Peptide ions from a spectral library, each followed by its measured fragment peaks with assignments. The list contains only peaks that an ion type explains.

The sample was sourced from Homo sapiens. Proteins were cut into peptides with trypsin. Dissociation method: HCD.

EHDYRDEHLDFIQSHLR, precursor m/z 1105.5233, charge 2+
175.119, 22 <y_1> | 512.291, 3 <y_4> | 753.435, 2 <y_6>
816.322, 12 <b_6> | 900.506, 49 <y_7> | 906.448, 7 <y_14-NH3^2>
914.959, 93 <y_14^2> | 945.363, 9 <b_7> | 1015.529, 6 <y_8>
1032.492, 3 <y_16-NH3^2> | 1041.001, 29 <y_16^2> | 1096.518, 61 <parent-H2O^2>
1097.017, 100 <parent-NH3^2> | 1265.665, 9 <y_10> | 1310.543, 35 <b_10>
1394.706, 11 <y_11>
Confidence: 99%